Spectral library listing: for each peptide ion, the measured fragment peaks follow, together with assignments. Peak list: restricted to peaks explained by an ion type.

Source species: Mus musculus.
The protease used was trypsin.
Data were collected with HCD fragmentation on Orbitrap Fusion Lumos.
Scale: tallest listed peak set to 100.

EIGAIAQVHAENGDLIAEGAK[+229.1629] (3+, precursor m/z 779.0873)
-----
  157.133; I=5 int AI-CO
  185.128; I=5 int AI
  201.087; I=5 int AE
  209.103; I=6 int HA
  215.139; I=38 a2
  225.123; I=12 b2-H2O
  230.170; I=27 intact tag
  242.150; I=7 int IGA
  243.134; I=6 b2
  282.145; I=13 b3-H2O
  300.155; I=7 b3
  313.187; I=7 int IAQ
  343.197; I=4 a4
  353.182; I=21 b4-H2O
  371.192; I=10 b4
  376.276; I=49 y1
  436.230; I=8 int AQVH
  447.313; I=22 y2
  466.266; I=9 b5-H2O
  504.334; I=93 y3
  615.367; I=9 y4-H2O
  633.377; I=62 y4
  704.414; I=100 y5
  817.498; I=18 y6
  919.500; I=4 b9
  930.583; I=7 y7
  1101.571; I=4 b11-H2O
  1119.580; I=4 b11
  1216.676; I=4 y10
  1345.714; I=4 y11
  1387.659; I=21 b14-H2O
  1405.671; I=27 b14
  1416.754; I=7 y12
  1500.742; I=4 b15-H2O
  1518.752; I=9 b15
-----
Conf.: near certain

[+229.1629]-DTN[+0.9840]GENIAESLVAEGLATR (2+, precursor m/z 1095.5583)
-----
  175.119; I=27 y1
  230.170; I=38 intact tag
  259.140; I=9 y2-NH3
  345.197; I=42 b1
  418.250; I=8 a2
  446.245; I=11 b2
  517.309; I=52 y5
  561.272; I=100 b3
  618.293; I=10 b4
  646.352; I=9 y6
  717.389; I=16 y7
  719.341; I=17 a5
  747.336; I=31 b5
  816.457; I=12 y8
  833.384; I=10 a6
  861.379; I=63 b6
  929.541; I=9 y9
  946.467; I=15 a7
  974.462; I=33 b7
  1016.573; I=34 y10
  1045.499; I=16 b8
  1087.054; I=41 parent-NH3++
  1145.617; I=17 y11
  1146.619; I=19 y11 13C
  1174.543; I=22 b9
  1216.653; I=32 y12
  1243.564; I=12 b10-H2O
  1261.575; I=20 b10
  1262.578; I=21 b10 13C
  1329.739; I=13 y13
  1330.740; I=16 y13 13C
  1356.644; I=7 b11-H2O
  1357.647; I=7 b11-H2O 13C
  1374.663; I=12 b11
  1375.662; I=15 b11 13C
  1443.777; I=15 y14
  1612.829; I=10 y16-NH3
  1629.844; I=31 y16
-----
Conf.: near certain

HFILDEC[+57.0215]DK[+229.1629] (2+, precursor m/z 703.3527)
-----
  120.081; I=8 imm F
  201.123; I=3 int LD-CO
  229.118; I=3 int LD
  230.170; I=42 intact tag
  233.165; I=13 int FI-CO
  257.140; I=89 a2
  261.160; I=7 int FI
  285.135; I=100 b2
  376.276; I=60 y1
  380.208; I=71 b3-H2O
  398.219; I=22 b3
  491.303; I=14 y2
  511.302; I=4 b4
  626.330; I=5 b5
  651.334; I=29 y3
  694.346; I=3 parent-H2O++
  762.365; I=10 y4-H2O
  780.376; I=45 y4
  878.377; I=2 y5-NH3
  895.403; I=51 y5
  990.476; I=2 y6-H2O
  1008.487; I=65 y6
  1103.561; I=2 y7-H2O
  1121.571; I=64 y7
  1268.640; I=25 y8
-----
Conf.: near certain

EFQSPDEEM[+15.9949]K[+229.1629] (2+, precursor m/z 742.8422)
-----
  120.081; I=14 imm F
  230.170; I=24 intact tag
  249.123; I=25 a2
  259.108; I=17 b2-H2O
  277.118; I=5 b2
  300.119; I=4 int SPD
  342.129; I=8 int PDE
  376.276; I=30 y1
  387.166; I=16 b3-H2O
  405.177; I=6 b3
  459.312; I=25 y2-CH4SO
  465.242; I=4 y6-CH4SO++
  471.172; I=4 int PDEE
  474.198; I=4 b4-H2O
  488.236; I=4 y6-H2O++
  497.241; I=19 y6++
  523.311; I=17 y2
  588.355; I=21 y3-CH4SO
  652.353; I=16 y3
  717.397; I=28 y4-CH4SO
  763.385; I=7 y4-H2O
  781.394; I=15 y4
  832.424; I=24 y5-CH4SO
  878.412; I=3 y5-H2O
  896.421; I=19 y5
  929.476; I=100 y6-CH4SO
  993.474; I=35 y6
  1016.508; I=44 y7-CH4SO
  1080.506; I=15 y7
  1144.569; I=4 y8-CH4SO
-----
Conf.: near certain

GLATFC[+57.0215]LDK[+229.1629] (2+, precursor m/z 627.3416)
-----
  120.081; I=23 imm F
  133.043; I=12 imm C(cam)
  143.118; I=45 a2
  145.097; I=6 int AT-CO
  155.081; I=3 int AT-H2O
  171.113; I=34 b2
  173.092; I=9 int AT
  221.129; I=21 int TF-CO
  230.170; I=36 intact tag
  231.113; I=3 int TF-H2O
  242.150; I=18 b3
  246.127; I=13 int C[+57.0215]L-CO
  249.123; I=5 int TF
  274.122; I=4 int C[+57.0215]L
  280.111; I=3 int FC[+57.0215]-CO
  308.106; I=8 int FC[+57.0215]
  325.187; I=13 b4-H2O
  343.198; I=6 b4
  359.249; I=2 y1-NH3
  373.707; I=3 y4-H2O++
  376.276; I=96 y1
  382.712; I=5 y4++
  389.149; I=3 int C[+57.0215]LD
  409.154; I=4 int TFC[+57.0215]
  472.256; I=3 b5-H2O
  491.303; I=81 y2
  604.387; I=77 y3
  746.406; I=4 y4-H2O
  747.391; I=5 y4-NH3
  764.417; I=100 y4
  911.485; I=47 y5
  1012.532; I=17 y6
  1083.569; I=5 y7
-----
Conf.: near certain